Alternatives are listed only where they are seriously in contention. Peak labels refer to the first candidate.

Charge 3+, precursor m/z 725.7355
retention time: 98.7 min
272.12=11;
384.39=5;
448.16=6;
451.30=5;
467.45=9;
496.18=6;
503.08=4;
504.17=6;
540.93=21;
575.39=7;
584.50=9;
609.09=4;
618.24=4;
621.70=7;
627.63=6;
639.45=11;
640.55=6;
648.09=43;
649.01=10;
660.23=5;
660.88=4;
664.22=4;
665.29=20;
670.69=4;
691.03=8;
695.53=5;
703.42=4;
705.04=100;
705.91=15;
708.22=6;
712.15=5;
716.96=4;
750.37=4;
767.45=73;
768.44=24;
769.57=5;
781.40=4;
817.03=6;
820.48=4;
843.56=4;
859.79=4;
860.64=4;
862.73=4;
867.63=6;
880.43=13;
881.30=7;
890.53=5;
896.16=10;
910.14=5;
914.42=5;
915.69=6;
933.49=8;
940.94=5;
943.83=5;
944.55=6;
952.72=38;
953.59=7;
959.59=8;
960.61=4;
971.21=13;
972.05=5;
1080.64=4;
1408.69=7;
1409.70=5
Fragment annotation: 272.12 (y_2) | 767.45 (y_7) | 880.43 (y_8) | 621.70 (y_11(2+)) | 820.48 (b_4) | 933.49 (b_5) | 467.45 (b_5(2+)) | 1080.64 (b_6) | 540.93 (b_6(2+)) | 584.50 (b_7(2+)) | 648.09 (b_8(2+)) | 1408.69 (b_9) | 705.04 (b_9(2+)) | 896.16 (b_13(2+)) | 952.72 (b_14(2+)) | 750.37 (y_7-NH3) | 639.45 (b_8-H2O(2+)) | 768.44 (y_7 M+1) | 881.30 (y_8 M+1) | 1409.70 (b_9 M+1)
Match: [TMTpro]-WVTEIFSQIPNNGLPR - 0.99
Modifications: a TMTpro tag on the N-terminus
Formula: C94[13C]7H156N24[15N]2O27
Error: +1.7 ppm
Matched intensity: 61%
Backbone bonds with an ion: 8 of 15
Protein: Nardilysin (NRDC, O43847)
Protein positions: 395-410
Neutral mass: 2174.185 Da
Order taken from the database: W1-E4, P10-G13, P15-R16

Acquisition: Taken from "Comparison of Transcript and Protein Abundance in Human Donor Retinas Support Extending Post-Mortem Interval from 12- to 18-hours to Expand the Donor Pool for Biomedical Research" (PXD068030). Material from Homo sapiens was analysed. Sample details: material: retina (macular punch inferior to fovea); mixed in multiplex: post-mortem interval 12 h and 18 h, 7 donors; fraction: high pH fraction 35% acetonitrile. Proteins were proteolysed with trypsin. Spectra were acquired by CID fragmentation; the instrument was Orbitrap Eclipse. Fragment tolerance: 0.5 m/z.